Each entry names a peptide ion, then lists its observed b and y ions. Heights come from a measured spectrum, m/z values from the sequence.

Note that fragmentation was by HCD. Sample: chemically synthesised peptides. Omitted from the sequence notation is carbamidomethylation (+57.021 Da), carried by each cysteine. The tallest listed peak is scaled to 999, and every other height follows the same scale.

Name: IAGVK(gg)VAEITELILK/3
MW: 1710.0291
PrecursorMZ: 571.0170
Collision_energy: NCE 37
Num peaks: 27
147.113 320 y1
185.128 599 b2
187.144 30 y3++
242.150 260 b3
260.197 589 y2
292.182 30 b5++
341.218 110 b4
358.731 30 y6++
373.281 300 y3
486.365 390 y4
498.298 160 b9++
515.313 10 y9++
583.356 160 b5
613.343 20 b11++
615.408 330 y5
682.425 160 b6
685.916 80 y11++
716.455 999 y6
726.427 20 b13++
753.462 70 b7
829.539 460 y7
882.504 190 b8
958.582 360 y8
1029.619 729 y9
1128.688 350 y10
1225.679 30 b11
1370.825 40 y11

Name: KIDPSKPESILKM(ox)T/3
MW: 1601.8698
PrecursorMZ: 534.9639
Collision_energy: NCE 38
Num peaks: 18
120.066 250 y1
242.186 999 b2
267.101 999 y2
357.213 999 b3
395.196 750 y3
467.749 167 y8++
508.280 416 y4
531.797 83 y9++
541.298 500 b5
548.306 167 b10++
623.839 416 y11++
669.393 583 b6
681.353 83 y12++
708.396 250 y6
837.439 167 y7
934.491 500 y8
1095.604 250 b10
1208.688 167 b11

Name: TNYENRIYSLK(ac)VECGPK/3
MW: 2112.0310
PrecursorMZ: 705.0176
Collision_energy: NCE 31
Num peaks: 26
147.113 60 y1
216.098 290 b2
244.166 80 y2
301.187 100 y3
379.161 20 b3
389.678 40 b6++
430.221 60 y7++
461.218 170 y4
486.763 20 y8++
590.260 220 y5
689.329 400 y6
746.403 30 y12++
778.348 90 b6
803.424 300 y13++
859.434 390 y7
867.946 440 y14++
891.432 60 b7
949.477 999 y15++
972.518 120 y8
1006.499 120 y16++
1054.495 70 b8
1059.550 230 y9
1141.527 40 b9
1222.614 70 y10
1254.611 100 b10
1335.698 20 y11

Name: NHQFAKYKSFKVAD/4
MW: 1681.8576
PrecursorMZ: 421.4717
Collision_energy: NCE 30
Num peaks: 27
134.045 999 y1
205.082 310 y2
252.109 749 b2
333.676 80 y6++
368.858 50 b9+++
380.168 420 b3
386.217 70 y10+++
397.724 70 y7++
432.245 380 y4
435.240 40 y11+++
460.579 150 b11+++
479.256 260 y8++
493.602 70 b12+++
509.267 70 b8++
517.281 240 b13+++
523.612 310 y13+++
527.236 260 b4
543.303 230 y9++
578.822 120 y10++
579.314 340 y5
598.273 180 b5
626.317 100 b10++
652.356 90 y11++
666.346 220 y6
690.365 90 b11++
794.441 80 y7
957.504 50 y8

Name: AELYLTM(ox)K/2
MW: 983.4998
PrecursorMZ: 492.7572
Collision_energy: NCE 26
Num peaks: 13
147.113 50 y1
201.087 999 b2
294.148 110 y2
314.171 270 b3
336.175 30 y5++
392.717 160 y6++
395.196 270 y3
457.239 10 y7++
477.234 40 b4
508.280 460 y4
671.343 829 y5
784.427 949 y6
913.470 40 y7